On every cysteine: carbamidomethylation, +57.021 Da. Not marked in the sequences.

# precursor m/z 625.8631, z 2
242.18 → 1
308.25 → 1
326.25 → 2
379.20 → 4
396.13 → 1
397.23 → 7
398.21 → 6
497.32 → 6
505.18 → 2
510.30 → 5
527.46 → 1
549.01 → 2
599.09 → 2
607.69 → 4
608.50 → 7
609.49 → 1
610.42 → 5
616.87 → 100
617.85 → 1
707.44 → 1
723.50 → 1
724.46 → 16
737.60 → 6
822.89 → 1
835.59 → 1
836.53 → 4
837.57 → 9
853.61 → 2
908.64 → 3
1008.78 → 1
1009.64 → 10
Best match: QITALNIVNEK[Label:13C(6)15N(2)] [near certain, 99%]
Theoretical neutral mass: 1249.7122 Da
Mass error: -0.4 ppm
Matched intensity: 83%
Source protein: Zinc metallopeptidase (NWMN_1371, A0A0H3K868)
Protein positions: 187-197
Species: Staphylococcus aureus
Residues the ladder does not order: Q1-I2, N9-K11
Ions assigned:
- 616.87: precursor-H2O²⁺
- 724.46: y6
- 1009.64: y9
- 837.57: y7
- 397.23: b4-NH3
- 737.60: b7-NH3
- 497.32: y4
- 510.30: b5-NH3
- 610.42: y5
- 836.53: b8-NH3
- 908.64: y8
- 326.25: b3-NH3
- 853.61: b8
- 835.59: b8-H2O
- 242.18: b2

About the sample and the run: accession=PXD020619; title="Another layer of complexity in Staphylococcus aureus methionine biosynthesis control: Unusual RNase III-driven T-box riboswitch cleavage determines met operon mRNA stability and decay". Organism: Staphylococcus aureus subsp. aureus str. Newman. Experimental condition: strain: Newman; material: cells; medium: chemically defined medium without methionine; treatment: methionine addition after methionine deprivation; dose: 10 mM methionine. Enzyme used for proteolysis: trypsin. Fragment masses are of low resolution, good to about 0.5 m/z.